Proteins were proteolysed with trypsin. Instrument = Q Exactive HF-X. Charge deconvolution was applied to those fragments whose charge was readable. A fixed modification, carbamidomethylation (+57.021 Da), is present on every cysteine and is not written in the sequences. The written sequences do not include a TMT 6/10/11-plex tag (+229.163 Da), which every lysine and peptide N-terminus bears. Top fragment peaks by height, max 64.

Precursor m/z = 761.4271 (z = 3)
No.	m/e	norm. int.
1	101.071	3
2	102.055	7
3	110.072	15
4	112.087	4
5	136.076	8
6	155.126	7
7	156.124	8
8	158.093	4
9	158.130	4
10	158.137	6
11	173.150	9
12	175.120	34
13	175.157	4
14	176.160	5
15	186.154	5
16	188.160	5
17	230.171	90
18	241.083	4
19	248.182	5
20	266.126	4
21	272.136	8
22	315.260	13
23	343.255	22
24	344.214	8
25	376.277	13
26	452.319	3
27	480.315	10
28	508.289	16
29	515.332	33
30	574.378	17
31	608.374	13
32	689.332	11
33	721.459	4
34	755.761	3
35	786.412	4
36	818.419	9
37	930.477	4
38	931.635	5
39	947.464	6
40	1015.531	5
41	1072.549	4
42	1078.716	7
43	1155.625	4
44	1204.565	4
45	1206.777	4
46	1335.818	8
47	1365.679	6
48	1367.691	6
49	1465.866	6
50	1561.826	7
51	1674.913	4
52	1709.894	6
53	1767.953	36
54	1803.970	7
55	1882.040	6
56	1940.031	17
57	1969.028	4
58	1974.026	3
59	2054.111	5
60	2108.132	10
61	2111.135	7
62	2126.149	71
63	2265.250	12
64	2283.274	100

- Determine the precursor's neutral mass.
  First m/z − 1.00728, then × 3: 2281.259 Da.

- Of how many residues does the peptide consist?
  The peptide is 15 residues long.

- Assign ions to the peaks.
  y1 +R at 175.120; y4 +LIN at 515.332; y7 +GMD at 818.419; y8 +E at 947.464; y10 +QE at 1204.565; y11 +K at 1561.826; y12 +I at 1674.913; y14 +HQ at 1940.031; b1 +L at 343.255; b2 +H at 480.315; b3 +Q at 608.374; b4 +I at 721.459; b5 +K at 1078.716; b6 +Q at 1206.777; b7 +E at 1335.818; b11 at 1767.953; y1-NH3 at 158.093; y2-NH3 at 272.136; a1 at 315.260; a2 at 452.319; parent-NH3^3+ at 755.761; Q immonium at 101.071; E immonium at 102.055; H immonium at 110.072; R-NH3 immonium at 112.087; tag ion at 230.171

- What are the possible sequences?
  - LHQIKQEEGMDLINR, 99%

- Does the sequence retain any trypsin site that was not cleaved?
  The number of missed sites is 1: after K5.

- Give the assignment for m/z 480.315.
  m/z 480.315, ion b2, the first 2 residues (LH), charge 1+.

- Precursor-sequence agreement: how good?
  The calculated m/z comes out at 761.4279, for an error of -1.0 ppm.